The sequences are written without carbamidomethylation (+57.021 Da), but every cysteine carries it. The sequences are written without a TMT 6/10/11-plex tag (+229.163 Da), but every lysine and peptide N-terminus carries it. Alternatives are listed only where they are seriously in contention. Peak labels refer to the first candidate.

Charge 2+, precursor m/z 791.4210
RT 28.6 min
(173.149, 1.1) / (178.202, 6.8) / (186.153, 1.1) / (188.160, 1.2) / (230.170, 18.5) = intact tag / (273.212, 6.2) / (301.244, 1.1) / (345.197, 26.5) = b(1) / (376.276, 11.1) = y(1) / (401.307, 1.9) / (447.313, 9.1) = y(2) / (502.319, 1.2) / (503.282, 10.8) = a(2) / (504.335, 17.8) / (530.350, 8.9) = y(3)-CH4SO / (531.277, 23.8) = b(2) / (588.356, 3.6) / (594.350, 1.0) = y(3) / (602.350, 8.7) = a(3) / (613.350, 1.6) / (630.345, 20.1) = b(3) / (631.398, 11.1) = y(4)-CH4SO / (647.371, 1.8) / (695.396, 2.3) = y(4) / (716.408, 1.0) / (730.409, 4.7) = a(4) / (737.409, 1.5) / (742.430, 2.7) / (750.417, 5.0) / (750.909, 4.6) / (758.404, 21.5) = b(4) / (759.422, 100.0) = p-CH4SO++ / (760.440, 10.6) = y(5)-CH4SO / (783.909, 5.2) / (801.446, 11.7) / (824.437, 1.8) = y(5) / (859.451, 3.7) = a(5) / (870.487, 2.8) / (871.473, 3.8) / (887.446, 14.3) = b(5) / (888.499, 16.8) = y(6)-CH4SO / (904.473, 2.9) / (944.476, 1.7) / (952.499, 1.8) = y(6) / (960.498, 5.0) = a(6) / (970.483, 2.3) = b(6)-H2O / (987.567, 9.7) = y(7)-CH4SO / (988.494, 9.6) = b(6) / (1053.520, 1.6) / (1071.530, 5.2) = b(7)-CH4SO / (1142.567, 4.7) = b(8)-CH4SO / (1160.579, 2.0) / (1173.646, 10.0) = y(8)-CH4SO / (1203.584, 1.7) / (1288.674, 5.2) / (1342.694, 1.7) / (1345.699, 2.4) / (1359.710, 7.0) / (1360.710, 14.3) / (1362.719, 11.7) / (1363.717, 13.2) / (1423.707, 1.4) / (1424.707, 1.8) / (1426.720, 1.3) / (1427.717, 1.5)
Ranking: {"DWVQETM(ox)AK": "99%"}
Modified residues: oxidation on M7
Formula: C64[13C]8H114N14[15N]2O21S
Precursor error: +0.0 ppm
Bond coverage: 8 of 8
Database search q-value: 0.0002
From protein: Haptoglobin (Hp, Q61646)
Position in protein: 338-346
Organism: Mus musculus
Residues whose order the peaks leave open: none

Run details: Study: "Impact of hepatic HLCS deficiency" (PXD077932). The sample material stems from Mus musculus. The sample: run type: fraction series; material: liver; genotype: Hlcs floxed; time: 24 h fasted; tmt mix: eGFP-injected control and iCre-injected Hlcs liver knockout; fraction: 1. The digestion used trypsin. Instrument and fragmentation method: Orbitrap Fusion Lumos, HCD.